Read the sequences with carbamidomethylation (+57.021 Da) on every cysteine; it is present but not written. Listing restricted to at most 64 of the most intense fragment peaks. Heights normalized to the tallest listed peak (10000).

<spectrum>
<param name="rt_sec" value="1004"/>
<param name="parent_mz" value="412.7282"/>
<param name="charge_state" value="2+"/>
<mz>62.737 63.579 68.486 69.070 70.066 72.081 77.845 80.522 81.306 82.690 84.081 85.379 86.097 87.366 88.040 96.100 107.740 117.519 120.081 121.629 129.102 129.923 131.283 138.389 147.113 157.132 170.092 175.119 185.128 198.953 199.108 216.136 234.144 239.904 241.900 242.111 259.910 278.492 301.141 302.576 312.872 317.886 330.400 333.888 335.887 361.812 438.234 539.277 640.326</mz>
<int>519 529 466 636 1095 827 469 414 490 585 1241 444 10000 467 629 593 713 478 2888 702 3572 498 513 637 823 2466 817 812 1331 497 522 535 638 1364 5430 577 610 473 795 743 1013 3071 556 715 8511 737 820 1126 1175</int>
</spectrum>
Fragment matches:
  84.08 K-NH3 immonium
  86.10 L/I immonium
  120.08 F immonium
  129.10 y1-H2O
  147.11 y1
  157.13 a2
  185.13 b2
  216.14 y2-H2O
  234.14 y2
  438.23 y4
  539.28 y5
  640.33 y6
Candidate: IATTGFSK (prob. 98%)
Mass error: -2.6 ppm
Explained intensity: 41%
Protein match: Coronin (ASPBRDRAFT_665186, A0A1L9UYF9)
Protein's organism: Aspergillus brasiliensis
Order not shown by the fragments: I1-A2, G5-F6

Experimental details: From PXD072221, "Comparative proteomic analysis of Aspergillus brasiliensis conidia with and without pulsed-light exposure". The sample derives from Aspergillus brasiliensis CBS 101740. Proteolysis was carried out with trypsin. What were the spectra measured on? Q Exactive HF.